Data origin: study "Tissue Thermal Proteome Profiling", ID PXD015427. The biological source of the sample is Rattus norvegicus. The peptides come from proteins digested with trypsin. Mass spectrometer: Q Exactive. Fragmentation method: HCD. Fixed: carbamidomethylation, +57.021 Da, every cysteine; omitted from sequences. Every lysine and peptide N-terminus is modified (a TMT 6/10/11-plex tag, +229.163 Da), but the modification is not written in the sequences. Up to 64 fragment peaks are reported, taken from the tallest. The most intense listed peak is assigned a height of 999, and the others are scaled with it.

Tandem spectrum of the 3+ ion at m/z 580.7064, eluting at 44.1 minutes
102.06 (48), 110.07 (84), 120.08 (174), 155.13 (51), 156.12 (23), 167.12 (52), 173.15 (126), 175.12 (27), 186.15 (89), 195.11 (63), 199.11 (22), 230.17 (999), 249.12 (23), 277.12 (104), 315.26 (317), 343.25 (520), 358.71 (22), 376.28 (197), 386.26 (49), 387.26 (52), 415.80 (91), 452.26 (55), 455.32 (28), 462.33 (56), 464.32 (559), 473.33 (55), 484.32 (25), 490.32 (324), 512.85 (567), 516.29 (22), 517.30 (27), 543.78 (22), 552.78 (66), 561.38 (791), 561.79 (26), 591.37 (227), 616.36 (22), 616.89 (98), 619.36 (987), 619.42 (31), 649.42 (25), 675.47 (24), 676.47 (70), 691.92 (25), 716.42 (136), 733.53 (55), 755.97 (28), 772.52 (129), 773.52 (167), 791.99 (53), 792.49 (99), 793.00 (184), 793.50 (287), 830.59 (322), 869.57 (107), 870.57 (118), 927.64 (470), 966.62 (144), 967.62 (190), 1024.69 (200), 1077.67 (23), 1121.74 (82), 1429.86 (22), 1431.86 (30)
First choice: IFEPPPPKK (99%)
Cleavages seen: 8 of 8 | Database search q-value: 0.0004 | Source protein: RNA helicase (Dhx15, D3ZD97) | Precursor neutral mass: 1739.097 Da | Order not shown by the fragments: none
Fragment assignments:
102.06 48 imm(E)
110.07 84 ?
120.08 174 imm(F)
155.13 51 ?
156.12 23 ?
167.12 52 internal PP-CO
173.15 126 ?
175.12 27 ?
186.15 89 ?
195.11 63 internal PP
199.11 22 ?
230.17 999 intact tag
249.12 23 internal FE-CO
277.12 104 internal FE
315.26 317 a1
343.25 520 b1
358.71 22 ?
376.28 197 y1
386.26 49 ?
387.26 52 ?
415.80 91 y3 2+
452.26 55 ?
455.32 28 internal PK
462.33 56 a2
464.32 559 y4 2+
473.33 55 ?
484.32 25 ?
490.32 324 b2
512.85 567 y5 2+
516.29 22 ?
517.30 27 ?
543.78 22 ?
552.78 66 ?
561.38 791 y6 2+
561.79 26 ?
591.37 227 a3
616.36 22 ?
616.89 98 y7-H2O 2+
619.36 987 b3
619.42 31 ?
649.42 25 internal PPPK
675.47 24 ?
676.47 70 ?
691.92 25 ?
716.42 136 b4
733.53 55 y2
755.97 28 ?
772.52 129 ?
773.52 167 ?
791.99 53 ?
792.49 99 ?
793.00 184 ?
793.50 287 ?
830.59 322 y3
869.57 107 ?
870.57 118 ?
927.64 470 y4
966.62 144 ?
967.62 190 ?
1024.69 200 y5
1077.67 23 ?
1121.74 82 y6
1429.86 22 ?
1431.86 30 ?